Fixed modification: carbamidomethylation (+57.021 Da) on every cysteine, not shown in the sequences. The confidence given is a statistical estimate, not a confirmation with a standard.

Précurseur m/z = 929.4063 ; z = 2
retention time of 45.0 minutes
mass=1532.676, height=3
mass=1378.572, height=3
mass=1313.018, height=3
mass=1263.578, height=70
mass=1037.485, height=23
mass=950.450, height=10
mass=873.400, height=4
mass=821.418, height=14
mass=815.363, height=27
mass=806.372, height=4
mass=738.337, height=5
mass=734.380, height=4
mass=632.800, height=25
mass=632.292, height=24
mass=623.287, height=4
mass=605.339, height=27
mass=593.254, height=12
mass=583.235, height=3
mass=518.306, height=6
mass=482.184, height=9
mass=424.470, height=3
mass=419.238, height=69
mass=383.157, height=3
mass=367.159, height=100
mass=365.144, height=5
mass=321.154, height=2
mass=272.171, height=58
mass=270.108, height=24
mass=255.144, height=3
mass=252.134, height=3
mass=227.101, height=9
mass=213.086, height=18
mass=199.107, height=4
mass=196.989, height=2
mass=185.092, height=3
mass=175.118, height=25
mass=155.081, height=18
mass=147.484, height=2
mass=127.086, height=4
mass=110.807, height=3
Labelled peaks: 175.12: y1, 272.17: y2, 419.24: y3, 518.31: y4, 605.34: y5, 734.38: y6, 821.42: y7, 950.45: y8, 1037.49: y9, 1263.58: y11, 632.29: y11^2, 738.34: y13^2, 1532.68: y14, 815.36: y15^2, 383.16: b4, 255.14: y2-NH3, 623.29: y11-H2O^2, 806.37: y15-H2O^2, 365.14: b4-H2O, 127.09: internal-PG-CO, 155.08: internal-PG, 185.09: internal-DP-CO, 199.11: internal-PE-CO, 213.09: internal-DP, 227.10: internal-PE, 252.13: internal-PGP, 270.11: internal-DPG, 367.16: internal-DPGP, 593.25: internal-PGPDPE, 632.80: y11^2 13C
Matches:
- [+42.0106]-ADPGPDPESESESVFPR	99%
PTMs: acetylation on the N-terminus
Formula: C79H116N20O32
Mass error: -4.5 ppm
Matched intensity: 95%
Observed mass: 1856.798 Da
Order taken from the database: A1-D2, P5-D6, P7-E8

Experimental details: The biological source of the sample is Homo sapiens. The protein sample was treated with trypsin for digestion. Frag. method: HCD.